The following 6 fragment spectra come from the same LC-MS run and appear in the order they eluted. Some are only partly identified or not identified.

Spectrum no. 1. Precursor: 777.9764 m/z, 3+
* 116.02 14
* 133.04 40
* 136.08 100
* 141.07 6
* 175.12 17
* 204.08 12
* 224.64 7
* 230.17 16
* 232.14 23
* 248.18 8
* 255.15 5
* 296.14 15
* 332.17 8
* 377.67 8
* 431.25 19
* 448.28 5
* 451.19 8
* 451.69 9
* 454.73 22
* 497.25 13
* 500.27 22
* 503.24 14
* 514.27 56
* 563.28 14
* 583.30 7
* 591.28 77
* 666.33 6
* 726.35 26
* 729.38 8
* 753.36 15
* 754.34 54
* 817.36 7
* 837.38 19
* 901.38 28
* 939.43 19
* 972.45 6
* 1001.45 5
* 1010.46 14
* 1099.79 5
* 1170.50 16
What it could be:
1. [TMT6plex]-SNC[Carbamidomethyl]YM[Oxidation]VC[Carbamidomethyl]AGESM[Oxidation]S[Phospho]PGQGR (95%)
PTMs: a TMT 6/10/11-plex tag on the N-terminus, carbamidomethylation on C3, oxidation on M5, carbamidomethylation on C7, oxidation on M12 and phosphorylation on S13; Explained intensity: 67%; Protein: Ryanodine receptor 2 (Ryr2, E9Q401); Residues the ladder does not order: S1-N2, V6-S13, P14-Q16
What each peak is:
- immonium Y, 136.08
- b3, 591.28
- y5, 514.27
- b4, 754.34
- immonium C(cam), 133.04
- b5, 901.38
- a4, 726.35
- y2, 232.14
- b5-CH4SO, 837.38
- b2, 431.25
- y1, 175.12
- intact tag, 230.17
- a3, 563.28
- y5-NH3, 497.25
- y6-H3PO4, 583.30
- y8-H3PO4, 817.36

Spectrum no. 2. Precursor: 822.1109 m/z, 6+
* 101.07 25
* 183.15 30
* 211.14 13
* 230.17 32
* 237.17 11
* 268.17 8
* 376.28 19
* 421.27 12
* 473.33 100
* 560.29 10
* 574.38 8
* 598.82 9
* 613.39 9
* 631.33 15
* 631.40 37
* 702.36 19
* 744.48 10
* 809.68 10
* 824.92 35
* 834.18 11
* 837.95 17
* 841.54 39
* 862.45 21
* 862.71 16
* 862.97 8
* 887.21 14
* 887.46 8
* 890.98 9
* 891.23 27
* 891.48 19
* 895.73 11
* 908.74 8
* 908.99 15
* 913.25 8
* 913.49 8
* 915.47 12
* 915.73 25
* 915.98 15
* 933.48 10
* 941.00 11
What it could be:
1. [TMT6plex]-ENSAAPSPGRPQSAS[Phospho]PAK[TMT6plex]EEQK[TMT6plex]SETLVNAQQTPLGTPK[TMT6plex] (70%)
2. [TMT6plex]-ENSAAPS[Phospho]PGRPQSASPAK[TMT6plex]EEQK[TMT6plex]SETLVNAQQTPLGTPK[TMT6plex] (10%)
3. [TMT6plex]-ENSAAPSPGRPQS[Phospho]ASPAK[TMT6plex]EEQK[TMT6plex]SETLVNAQQTPLGTPK[TMT6plex] (5%)
4. other (15%)
The fragments leave the site open.
Protein: Paralemmin-1 (Palm, Q9Z0P4)
What each peak is (top candidate):
- y2, 473.33
- y6, 841.54
- y4, 631.40
- b15-H3PO4^2, 824.92
- intact tag, 230.17
- internal PL-CO, 183.15
- immonium Q, 101.07
- b5, 702.36
- y1, 376.28
- b4, 631.33
- internal PL, 211.14
- y6^2, 421.27
- y2^2, 237.17
- y5, 744.48
- b3, 560.29
- b10^2, 598.82
- y4-H2O, 613.39
- y3, 574.38
- internal PLG, 268.17

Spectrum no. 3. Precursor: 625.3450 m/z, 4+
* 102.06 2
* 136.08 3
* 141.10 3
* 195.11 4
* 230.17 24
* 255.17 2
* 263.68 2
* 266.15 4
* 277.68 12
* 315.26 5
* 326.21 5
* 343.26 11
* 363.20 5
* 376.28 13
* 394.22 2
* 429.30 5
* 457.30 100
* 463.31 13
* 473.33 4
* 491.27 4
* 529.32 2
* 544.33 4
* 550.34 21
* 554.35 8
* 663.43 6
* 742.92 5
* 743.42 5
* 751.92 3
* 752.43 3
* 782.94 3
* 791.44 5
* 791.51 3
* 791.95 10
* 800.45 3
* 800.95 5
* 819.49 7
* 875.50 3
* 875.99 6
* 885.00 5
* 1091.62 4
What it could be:
1. [TMT6plex]-LNPPPAPPARS[Phospho]PTTELSSK[TMT6plex] (90%)
PTMs: a TMT 6/10/11-plex tag on the N-terminus, phosphorylation on S11 and a TMT 6/10/11-plex tag on K19; Explained intensity: 72%; Protein: WAS/WASL-interacting protein family member 3 (Wipf3, P0C7L0); Residues the ladder does not order: P4-A6, P7-S11, P12-E15
What each peak is:
- b2, 457.30
- intact tag, 230.17
- y3, 550.34
- y2, 463.31
- y1, 376.28
- b1, 343.26
- b3, 554.35
- b6, 819.49
- y4, 663.43
- y12-H3PO4^2 M+1, 743.42
- y12-H3PO4^2, 742.92
- a1, 315.26
- a2, 429.30
- internal PPPA, 363.20
- y8, 1091.62
- internal PPA, 266.15
- internal PP, 195.11
- immonium E, 102.06

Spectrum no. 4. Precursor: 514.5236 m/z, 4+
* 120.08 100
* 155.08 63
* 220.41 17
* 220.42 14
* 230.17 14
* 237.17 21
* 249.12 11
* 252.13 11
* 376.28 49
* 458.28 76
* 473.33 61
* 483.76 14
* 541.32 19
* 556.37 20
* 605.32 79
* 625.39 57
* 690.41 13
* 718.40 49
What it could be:
1. [TMT6plex]-IDM[Oxidation]IFTPGPPST[Phospho]PK[TMT6plex] (80%)
2. [TMT6plex]-IDM[Oxidation]IFTPGPPS[Phospho]TPK[TMT6plex] (5%)
3. other (15%)
The fragments leave the site open.
Protein: Potassium voltage-gated channel subfamily KQT member 3 (Kcnq3, Q8K3F6)
What each peak is (top candidate):
- immonium F, 120.08
- b3, 605.32
- b2, 458.28
- internal PG, 155.08
- y2, 473.33
- b4, 718.40
- y1, 376.28
- y2^2, 237.17
- y3-H3PO4, 556.37
- b3-CH4SO, 541.32
- intact tag, 230.17
- a4, 690.41
- internal PGP, 252.13
- internal FT, 249.12

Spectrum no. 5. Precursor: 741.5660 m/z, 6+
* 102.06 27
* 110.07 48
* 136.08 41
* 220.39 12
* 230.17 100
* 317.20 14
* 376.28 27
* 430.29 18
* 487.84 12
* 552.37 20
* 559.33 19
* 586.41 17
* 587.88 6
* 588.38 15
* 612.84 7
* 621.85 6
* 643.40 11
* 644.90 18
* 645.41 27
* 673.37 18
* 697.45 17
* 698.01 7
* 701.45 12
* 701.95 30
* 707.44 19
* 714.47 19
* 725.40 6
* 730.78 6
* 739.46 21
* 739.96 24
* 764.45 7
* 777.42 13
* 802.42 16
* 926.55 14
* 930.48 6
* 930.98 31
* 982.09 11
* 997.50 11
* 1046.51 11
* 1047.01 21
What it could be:
1. [TMT6plex]-SLENETLNK[TMT6plex]EEDC[Carbamidomethyl]HS[Phospho]PTSK[TMT6plex]PPK[TMT6plex]PDQPLK[TMT6plex] (65%)
2. [TMT6plex]-SLENETLNK[TMT6plex]EEDC[Carbamidomethyl]HSPTS[Phospho]K[TMT6plex]PPK[TMT6plex]PDQPLK[TMT6plex] (10%)
3. [TMT6plex]-SLENETLNK[TMT6plex]EEDC[Carbamidomethyl]HSPT[Phospho]SK[TMT6plex]PPK[TMT6plex]PDQPLK[TMT6plex] (5%)
4. [TMT6plex]-SLENET[Phospho]LNK[TMT6plex]EEDC[Carbamidomethyl]HSPTSK[TMT6plex]PPK[TMT6plex]PDQPLK[TMT6plex] (5%)
The fragments leave the site open.
Protein: Eukaryotic translation initiation factor 4B (Eif4b, Q8BGD9)
What each peak is (top candidate):
- intact tag, 230.17
- immonium H, 110.07
- b12^2, 930.98
- y1, 376.28
- immonium E, 102.06
- y9^2 M+1, 739.96
- y9^2, 739.46
- y13^3, 707.44
- y4, 714.47
- b3, 559.33
- b2, 430.29
- b4, 673.37
- y4-NH3, 697.45
- y3, 586.41
- b5, 802.42
- y6, 926.55
- b1, 317.20
- internal PTSK[TMT6plex], 643.40
- internal PPK[TMT6plex]PD, 764.45

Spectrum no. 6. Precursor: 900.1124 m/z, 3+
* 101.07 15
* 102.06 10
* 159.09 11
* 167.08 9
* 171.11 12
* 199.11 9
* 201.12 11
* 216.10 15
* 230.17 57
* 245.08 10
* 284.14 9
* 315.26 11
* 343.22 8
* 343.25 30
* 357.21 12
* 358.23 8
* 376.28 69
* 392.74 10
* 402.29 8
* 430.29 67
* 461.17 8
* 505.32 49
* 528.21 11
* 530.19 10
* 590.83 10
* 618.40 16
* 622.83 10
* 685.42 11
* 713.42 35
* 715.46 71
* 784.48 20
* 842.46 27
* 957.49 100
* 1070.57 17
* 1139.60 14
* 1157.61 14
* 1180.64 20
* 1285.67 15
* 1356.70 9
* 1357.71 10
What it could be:
1. [TMT6plex]-LSPWEDLSQAPTM[Oxidation]DS[Phospho]PLEK[TMT6plex] (99%)
PTMs: a TMT 6/10/11-plex tag on the N-terminus, oxidation on M13, phosphorylation on S15 and a TMT 6/10/11-plex tag on K19; Explained intensity: 92%; Protein: Phospholipid phosphatase-related protein type 2 (Plppr2, Q8VCY8); Residues the ladder does not order: P3-W4, P11-S15
What each peak is:
- b6, 957.49
- y4, 715.46
- y1, 376.28
- b2, 430.29
- intact tag, 230.17
- y2, 505.32
- b4, 713.42
- b1, 343.25
- b5, 842.46
- y5-H3PO4, 784.48
- b7, 1070.57
- y3, 618.40
- b9, 1285.67
- immonium Q, 101.07
- internal SQ, 216.10
- b8, 1157.61
- b8-H2O, 1139.60
- internal PT-CO, 171.11
- internal LS, 201.12
- a4, 685.42
- immonium W, 159.09
- a1, 315.26
- internal PWED, 528.21
- y5-H3PO4^2, 392.74
- immonium E, 102.06
- b10 M+1, 1357.71
- y9-H3PO4^2, 622.83
- internal ED, 245.08
- internal PT, 199.11
- internal PW, 284.14
- b10, 1356.70
- a2, 402.29
- internal PTM[Oxidation]D, 461.17
- y4^2, 358.23

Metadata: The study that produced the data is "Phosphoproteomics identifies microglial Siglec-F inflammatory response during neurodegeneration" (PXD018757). In terms of species, the sample is from Mus musculus. Phosphoproteomics of mouse models of neurodegeneration (CK-p25, 5XFAD, Tau P301S) in hippocampus and cortex, compared with wild-type or control mice. TMT-multiplexed peptides were enriched for phosphotyrosine, MAPK/CDK substrate motifs or global phosphopeptides. Urea lysis, trypsin digestion, TMT 6/10-plex labelling, pTyr IP plus IMAC, pSer/pThr motif IP, high-pH fractionation, Fe-NTA; nanoLC-MS/MS on Q Exactive Plus/HF-X Orbitrap, HCD. Sample conditions: method: TMT labelled, phosphopeptide enrichment, LC-MS/MS. Digestion: trypsin. Tandem mass spectra were obtained by HCD.